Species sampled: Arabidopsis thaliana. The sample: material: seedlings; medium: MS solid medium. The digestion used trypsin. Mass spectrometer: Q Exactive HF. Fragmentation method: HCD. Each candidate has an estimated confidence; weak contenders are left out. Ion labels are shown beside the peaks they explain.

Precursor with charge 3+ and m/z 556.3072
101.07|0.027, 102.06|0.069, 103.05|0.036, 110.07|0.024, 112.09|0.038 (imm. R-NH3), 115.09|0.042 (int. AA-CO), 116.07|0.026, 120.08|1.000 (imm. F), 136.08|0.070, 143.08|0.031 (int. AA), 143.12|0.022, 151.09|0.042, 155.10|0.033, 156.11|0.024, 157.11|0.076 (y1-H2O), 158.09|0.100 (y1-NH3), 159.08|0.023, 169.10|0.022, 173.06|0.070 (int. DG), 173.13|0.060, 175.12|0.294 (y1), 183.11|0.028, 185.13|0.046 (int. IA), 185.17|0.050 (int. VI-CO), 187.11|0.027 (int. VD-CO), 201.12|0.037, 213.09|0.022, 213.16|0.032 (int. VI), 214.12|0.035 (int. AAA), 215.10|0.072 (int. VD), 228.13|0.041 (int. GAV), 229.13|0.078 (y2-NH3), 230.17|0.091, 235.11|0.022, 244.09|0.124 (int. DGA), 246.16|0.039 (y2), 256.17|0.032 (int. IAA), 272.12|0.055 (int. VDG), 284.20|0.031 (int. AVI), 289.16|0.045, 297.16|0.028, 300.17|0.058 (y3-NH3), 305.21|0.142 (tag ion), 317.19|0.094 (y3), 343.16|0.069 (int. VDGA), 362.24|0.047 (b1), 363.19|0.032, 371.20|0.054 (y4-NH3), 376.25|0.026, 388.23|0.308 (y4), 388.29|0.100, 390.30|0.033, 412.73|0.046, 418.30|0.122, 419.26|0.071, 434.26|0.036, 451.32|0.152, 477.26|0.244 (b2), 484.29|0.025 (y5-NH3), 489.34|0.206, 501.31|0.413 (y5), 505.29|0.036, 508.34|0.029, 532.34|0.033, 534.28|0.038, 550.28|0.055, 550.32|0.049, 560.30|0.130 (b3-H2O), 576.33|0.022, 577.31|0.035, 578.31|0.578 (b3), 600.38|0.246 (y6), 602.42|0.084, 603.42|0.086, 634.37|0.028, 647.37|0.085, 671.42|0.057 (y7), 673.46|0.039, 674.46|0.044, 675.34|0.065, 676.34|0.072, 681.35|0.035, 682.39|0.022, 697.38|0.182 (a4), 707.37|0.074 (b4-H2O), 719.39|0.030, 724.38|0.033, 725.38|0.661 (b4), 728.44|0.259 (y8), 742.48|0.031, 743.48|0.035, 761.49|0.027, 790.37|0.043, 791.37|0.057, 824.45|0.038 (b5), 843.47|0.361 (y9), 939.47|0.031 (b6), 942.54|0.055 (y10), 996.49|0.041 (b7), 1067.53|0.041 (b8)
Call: (tmtpro)-GDTFVDGAVIAAAR
Estimated confidence: 99%
Also possible: -
Chemical formula: C67[13C]7H120N18[15N]2O23; Theoretical neutral mass: 1665.9011 Da; Cleavages seen: 13 of 13; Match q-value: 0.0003; Measured neutral mass: 1665.900 Da; Order taken from the database: none
Probably co-isolated: (tmtpro)-IAIASLDGTEVGGR [z=3] - 289.16 y3 | 489.34 b2 | 602.42 b3 | 673.46 b4 | 675.34 y7 | 790.37 y8